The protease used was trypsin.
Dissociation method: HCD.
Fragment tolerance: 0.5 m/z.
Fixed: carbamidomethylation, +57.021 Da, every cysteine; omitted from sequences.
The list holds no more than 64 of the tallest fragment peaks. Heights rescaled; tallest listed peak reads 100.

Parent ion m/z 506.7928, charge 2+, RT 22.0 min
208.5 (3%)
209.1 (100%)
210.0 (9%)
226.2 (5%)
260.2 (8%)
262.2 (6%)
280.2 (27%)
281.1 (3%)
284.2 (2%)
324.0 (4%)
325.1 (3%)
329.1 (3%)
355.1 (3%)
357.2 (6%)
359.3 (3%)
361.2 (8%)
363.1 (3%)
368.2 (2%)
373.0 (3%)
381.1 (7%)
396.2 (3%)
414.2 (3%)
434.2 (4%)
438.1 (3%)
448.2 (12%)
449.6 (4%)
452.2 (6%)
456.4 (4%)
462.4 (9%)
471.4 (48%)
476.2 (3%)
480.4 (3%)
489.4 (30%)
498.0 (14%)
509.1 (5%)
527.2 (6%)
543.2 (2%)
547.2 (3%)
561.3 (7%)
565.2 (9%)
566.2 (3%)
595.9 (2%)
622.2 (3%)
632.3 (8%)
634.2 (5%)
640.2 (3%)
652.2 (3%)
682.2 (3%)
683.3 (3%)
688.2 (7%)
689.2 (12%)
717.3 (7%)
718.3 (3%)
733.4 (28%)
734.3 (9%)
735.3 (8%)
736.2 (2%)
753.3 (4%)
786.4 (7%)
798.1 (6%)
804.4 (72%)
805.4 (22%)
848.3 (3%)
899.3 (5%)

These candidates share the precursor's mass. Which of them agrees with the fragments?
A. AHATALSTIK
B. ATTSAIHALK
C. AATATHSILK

A, that is, AHATALSTIK. Matched ions (b and y): 17 for A, 7 for B and 6 for C.

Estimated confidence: almost certain
Fragment assignments:
| m/z | ion |
|---|---|
| 209.1 | b2 |
| 804.4 | y8 |
| 471.4 | y9^2+ |
| 733.4 | y7 |
| 280.2 | b3 |
| 805.4 | y8 iso1 |
| 498.0 | parent-18^2+ |
| 448.2 | y4 |
| 462.4 | y9-18^2+ |
| 565.2 | b6 |
| 734.3 | y7 iso1 |
| 361.2 | y3 |
| 260.2 | y2 |
| 632.3 | y6 |
| 786.4 | y8-18 |
| 381.1 | b4 |
| 561.3 | y5 |
| 452.2 | b5 |
| 262.2 | b3-18 |
| 634.2 | b7-18 |
| 434.2 | b5-18 |
| 753.3 | b8 |
| 652.2 | b7 |
| 363.1 | b4-18 |
| 566.2 | b6 iso1 |
| 547.2 | b6-18 |
| 848.3 | b9-18 |